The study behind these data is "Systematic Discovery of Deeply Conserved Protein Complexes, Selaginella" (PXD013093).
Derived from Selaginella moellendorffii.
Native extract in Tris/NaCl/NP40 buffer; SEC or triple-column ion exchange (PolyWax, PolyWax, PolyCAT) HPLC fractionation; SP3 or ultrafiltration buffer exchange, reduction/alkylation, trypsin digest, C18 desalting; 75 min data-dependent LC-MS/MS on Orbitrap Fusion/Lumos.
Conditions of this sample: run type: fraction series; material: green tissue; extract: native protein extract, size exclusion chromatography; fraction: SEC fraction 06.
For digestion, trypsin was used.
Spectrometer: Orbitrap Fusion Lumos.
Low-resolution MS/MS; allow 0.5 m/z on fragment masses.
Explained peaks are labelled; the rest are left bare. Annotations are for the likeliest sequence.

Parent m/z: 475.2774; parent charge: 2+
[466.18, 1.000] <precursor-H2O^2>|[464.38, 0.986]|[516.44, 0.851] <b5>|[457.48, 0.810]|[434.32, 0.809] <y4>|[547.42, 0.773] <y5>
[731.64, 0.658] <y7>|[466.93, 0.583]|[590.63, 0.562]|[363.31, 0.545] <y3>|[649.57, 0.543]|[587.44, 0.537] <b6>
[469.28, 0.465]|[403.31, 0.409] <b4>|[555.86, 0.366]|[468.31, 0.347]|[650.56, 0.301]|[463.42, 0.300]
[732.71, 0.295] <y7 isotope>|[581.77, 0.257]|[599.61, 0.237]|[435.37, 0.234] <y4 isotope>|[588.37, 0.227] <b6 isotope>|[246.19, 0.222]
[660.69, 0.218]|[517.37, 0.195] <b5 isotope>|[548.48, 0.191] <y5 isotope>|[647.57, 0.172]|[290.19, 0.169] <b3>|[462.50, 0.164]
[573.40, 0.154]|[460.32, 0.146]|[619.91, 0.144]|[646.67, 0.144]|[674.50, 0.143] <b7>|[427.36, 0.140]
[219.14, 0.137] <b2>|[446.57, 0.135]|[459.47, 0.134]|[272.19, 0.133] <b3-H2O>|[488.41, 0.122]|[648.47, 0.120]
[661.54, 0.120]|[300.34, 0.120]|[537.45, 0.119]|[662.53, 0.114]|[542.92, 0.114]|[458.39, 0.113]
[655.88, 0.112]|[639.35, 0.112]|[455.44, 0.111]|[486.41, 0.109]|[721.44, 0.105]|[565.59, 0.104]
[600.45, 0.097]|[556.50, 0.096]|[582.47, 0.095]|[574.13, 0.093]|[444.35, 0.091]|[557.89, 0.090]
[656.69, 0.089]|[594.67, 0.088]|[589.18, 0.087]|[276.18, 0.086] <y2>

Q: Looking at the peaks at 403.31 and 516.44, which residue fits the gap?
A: The distance between the peaks is 113.13, which fits the residue mass of leucine or isoleucine (L/I), 113.08.

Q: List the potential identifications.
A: AFALLASTR
Match probability: 99%

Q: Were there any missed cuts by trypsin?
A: Zero.

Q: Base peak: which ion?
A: The peak at m/z 466.18 is assigned to precursor-H2O^2, which represents the whole peptide after loss of water.